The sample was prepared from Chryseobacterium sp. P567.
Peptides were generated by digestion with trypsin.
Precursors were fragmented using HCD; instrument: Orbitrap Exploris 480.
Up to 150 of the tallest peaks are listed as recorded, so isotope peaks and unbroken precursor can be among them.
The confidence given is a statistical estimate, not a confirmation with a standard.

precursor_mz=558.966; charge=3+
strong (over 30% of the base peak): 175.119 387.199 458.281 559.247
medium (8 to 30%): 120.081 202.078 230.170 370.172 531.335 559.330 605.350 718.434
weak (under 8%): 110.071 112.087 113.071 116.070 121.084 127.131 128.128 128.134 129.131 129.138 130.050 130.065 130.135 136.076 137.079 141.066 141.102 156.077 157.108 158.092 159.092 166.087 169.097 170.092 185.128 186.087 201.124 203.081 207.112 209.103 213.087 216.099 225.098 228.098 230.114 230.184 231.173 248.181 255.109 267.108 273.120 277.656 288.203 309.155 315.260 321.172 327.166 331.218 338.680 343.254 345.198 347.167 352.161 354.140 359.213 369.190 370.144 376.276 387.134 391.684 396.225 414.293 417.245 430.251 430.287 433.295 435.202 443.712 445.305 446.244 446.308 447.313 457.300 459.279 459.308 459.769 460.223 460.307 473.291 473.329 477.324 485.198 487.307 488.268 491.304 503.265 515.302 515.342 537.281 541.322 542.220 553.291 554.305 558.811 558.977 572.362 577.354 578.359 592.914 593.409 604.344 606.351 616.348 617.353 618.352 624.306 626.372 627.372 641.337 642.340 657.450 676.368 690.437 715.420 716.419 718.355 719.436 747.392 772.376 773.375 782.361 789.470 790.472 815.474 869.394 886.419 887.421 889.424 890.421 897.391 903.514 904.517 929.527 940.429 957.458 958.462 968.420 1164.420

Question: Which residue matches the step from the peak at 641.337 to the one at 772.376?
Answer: Observed difference: 131.039. Matching residue: methionine (M). Residue mass: 131.040.

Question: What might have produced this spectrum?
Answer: (tmt)-EVFLANMSHEIR
Posterior probability: 99%

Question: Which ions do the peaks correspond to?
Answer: 175.119 y1, 288.203 y2, 417.245 y3, 554.305 y4, 277.656 y4²⁺, 641.337 y5, 321.172 y5²⁺, 772.376 y6, 886.419 y7, 443.712 y7²⁺, 957.458 y8, 359.213 b1, 458.281 b2, 605.350 b3, 718.434 b4, 789.470 b5, 903.514 b6, 157.108 y1-H2O, 158.092 y1-NH3, 537.281 y4-NH3, 624.306 y5-NH3, 869.394 y7-NH3, 435.202 y7-NH3²⁺, 940.429 y8-NH3, 331.218 a1, 430.287 a2, 577.354 a3, 690.437 a4, 553.291 p-NH3³⁺, 185.128 internal-LA, 186.087 internal-AN, 225.098 internal-SH, 267.108 internal-HE, 354.140 internal-SHE, 110.071 immonium H, 112.087 immonium R-NH3, 120.081 immonium F, 230.170 whole tag, 127.131 reporter ion, 128.128 reporter ion, 128.134 reporter ion, 129.131 reporter ion, 129.138 reporter ion, 130.135 reporter ion, 121.084 immonium F isotope, 231.173 whole tag isotope, 578.359 a3 isotope, 606.351 b3 isotope, 642.340 y5 isotope, 719.436 b4 isotope, 773.375 y6 isotope, 790.472 b5 isotope, 887.421 y7 isotope, 904.517 b6 isotope, 958.462 y8 isotope